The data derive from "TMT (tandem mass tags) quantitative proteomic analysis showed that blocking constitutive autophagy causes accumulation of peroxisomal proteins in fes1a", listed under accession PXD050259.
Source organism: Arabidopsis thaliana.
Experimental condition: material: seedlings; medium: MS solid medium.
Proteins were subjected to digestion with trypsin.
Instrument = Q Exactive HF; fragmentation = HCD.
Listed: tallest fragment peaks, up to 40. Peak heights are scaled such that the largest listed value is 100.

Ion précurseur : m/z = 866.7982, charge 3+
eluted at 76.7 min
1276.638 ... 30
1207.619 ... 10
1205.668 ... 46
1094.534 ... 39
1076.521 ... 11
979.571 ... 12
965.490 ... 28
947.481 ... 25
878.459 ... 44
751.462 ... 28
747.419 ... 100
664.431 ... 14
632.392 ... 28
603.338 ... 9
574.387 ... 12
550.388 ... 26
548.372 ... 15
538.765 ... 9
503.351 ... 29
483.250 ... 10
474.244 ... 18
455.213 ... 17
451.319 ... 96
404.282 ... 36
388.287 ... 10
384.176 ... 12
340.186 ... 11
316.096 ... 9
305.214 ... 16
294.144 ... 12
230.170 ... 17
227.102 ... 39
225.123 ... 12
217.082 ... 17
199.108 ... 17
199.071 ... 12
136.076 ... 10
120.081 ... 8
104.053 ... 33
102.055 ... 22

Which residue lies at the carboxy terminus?
Lysine, i.e. K.

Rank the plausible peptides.
[TMTpro]-VVEDMSELSVPELDSNVK[TMTpro]
Certainty: 99%

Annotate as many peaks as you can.
451.32: y1 +K[TMTpro] | 550.39: y2 +V | 664.43: y3 +N | 751.46: y4 +S | 979.57: y6 +LD | 1205.67: y8 +PE | 603.34: y8^2 | 404.28: b1 +[TMTpro]-V | 503.35: b2 +V | 632.39: b3 +E | 747.42: b4 +D | 878.46: b5 +M | 965.49: b6 +S | 1094.53: b7 +E | 1207.62: b8 +L | 947.48: b6-H2O | 1076.52: b7-H2O | 1276.64: b9-H2O | 199.07: int(SE-H2O) | 199.11: int(PE-CO) | 217.08: int(SE) | 227.10: int(PE) | 340.19: int(PEL) | 455.21: int(PELD) | 102.06: immonium E | 104.05: immonium M | 305.21: cleaved tag

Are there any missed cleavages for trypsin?
No missed cleavages.

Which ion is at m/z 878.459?
What appears at m/z 878.459 is b5, namely the first 5 residues (VVEDM), charge 1+.

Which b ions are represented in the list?
b1, b2, b3, b4, b5, b6, b7 and b8.